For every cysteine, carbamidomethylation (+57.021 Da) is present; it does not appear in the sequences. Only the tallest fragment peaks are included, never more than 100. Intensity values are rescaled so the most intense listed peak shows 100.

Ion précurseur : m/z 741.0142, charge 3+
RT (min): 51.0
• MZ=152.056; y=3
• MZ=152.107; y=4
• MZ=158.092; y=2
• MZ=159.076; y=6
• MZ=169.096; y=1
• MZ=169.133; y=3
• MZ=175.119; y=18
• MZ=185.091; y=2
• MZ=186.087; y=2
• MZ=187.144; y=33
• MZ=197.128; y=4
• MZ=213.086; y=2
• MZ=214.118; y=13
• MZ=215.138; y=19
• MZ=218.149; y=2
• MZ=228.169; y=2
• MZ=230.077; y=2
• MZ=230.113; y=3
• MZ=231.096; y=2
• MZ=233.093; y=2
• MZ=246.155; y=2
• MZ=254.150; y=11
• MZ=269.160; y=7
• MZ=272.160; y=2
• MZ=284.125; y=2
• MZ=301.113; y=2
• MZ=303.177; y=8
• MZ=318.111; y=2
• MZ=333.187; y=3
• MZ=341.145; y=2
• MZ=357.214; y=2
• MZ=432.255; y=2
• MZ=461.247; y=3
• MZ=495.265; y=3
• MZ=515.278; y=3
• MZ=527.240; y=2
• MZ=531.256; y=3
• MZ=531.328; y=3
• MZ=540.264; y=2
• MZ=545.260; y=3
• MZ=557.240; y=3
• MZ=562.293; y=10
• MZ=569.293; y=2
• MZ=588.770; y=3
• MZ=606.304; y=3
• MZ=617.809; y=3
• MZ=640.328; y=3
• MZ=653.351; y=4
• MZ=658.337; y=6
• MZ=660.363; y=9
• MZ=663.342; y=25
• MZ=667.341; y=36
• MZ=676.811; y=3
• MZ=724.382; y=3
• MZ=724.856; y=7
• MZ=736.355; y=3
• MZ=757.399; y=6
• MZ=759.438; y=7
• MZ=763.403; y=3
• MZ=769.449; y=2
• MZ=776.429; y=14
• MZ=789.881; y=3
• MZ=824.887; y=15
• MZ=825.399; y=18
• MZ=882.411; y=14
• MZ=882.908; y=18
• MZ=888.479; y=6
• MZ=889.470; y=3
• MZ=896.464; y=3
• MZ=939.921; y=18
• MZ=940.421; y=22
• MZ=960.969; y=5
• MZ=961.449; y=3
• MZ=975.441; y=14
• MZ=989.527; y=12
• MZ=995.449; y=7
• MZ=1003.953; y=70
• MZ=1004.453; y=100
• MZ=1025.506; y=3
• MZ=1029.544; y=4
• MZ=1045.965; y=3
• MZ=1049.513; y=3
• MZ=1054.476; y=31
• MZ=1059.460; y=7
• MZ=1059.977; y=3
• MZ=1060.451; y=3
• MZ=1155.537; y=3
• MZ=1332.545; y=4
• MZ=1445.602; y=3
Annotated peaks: 158.092: y1-NH3; 159.076: int. TG; 175.119: y1; 187.144: a2; 197.128: b2-H2O; 215.138: b2; 230.113: int. TQ; 246.155: y2; 254.150: b3-H2O; 272.160: b3; 333.187: y3; 461.247: y4; 545.260: y5-NH3; 562.293: y5; 663.342: y6; 724.856: y14++; 776.429: y7; 824.887: y16++; 882.411: y17++; 882.908: y17++ isotope; 939.921: y18++; 940.421: y18++ isotope; 975.441: y19++; 995.449: y20-NH3++; 1003.953: y20++; 1004.453: y20++ isotope; 1045.965: y21-NH3++; 1049.513: y10; 1054.476: y21++; 1445.602: b15
Best candidate: LTGADDAERGGESGEITTQSAR
ID confidence: 0.99
Modified residues: none; Error: -2.1 ppm; Matched intensity: 65%; Backbone bonds with an ion: 15 of 21; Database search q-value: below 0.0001; Source protein: Lipoprotein (SPO1331, Q5LTT1); Position in protein: 341-362; Stretches of unproven order: A7-E8, R9-E12, S13-E15
Apparently also in the isolation window: AAALEETAAGHVNAR [z=2] - 214.118: b3; 653.351: y6; 724.382: y7; 896.464: y9; 1025.506: y10

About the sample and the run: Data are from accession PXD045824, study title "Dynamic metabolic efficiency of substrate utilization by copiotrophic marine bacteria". The study's record names Alteromonas macleodii and Ruegeria pomeroyi DSS-3. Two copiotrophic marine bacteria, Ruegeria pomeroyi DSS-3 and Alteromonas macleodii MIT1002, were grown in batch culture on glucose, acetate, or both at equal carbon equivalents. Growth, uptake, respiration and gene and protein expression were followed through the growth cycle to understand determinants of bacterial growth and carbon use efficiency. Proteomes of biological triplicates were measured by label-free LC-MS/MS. Sample details: strain: DSS-3; material: cells; medium: acetate. Proteins were digested with trypsin. What were the spectra measured on? Orbitrap Fusion.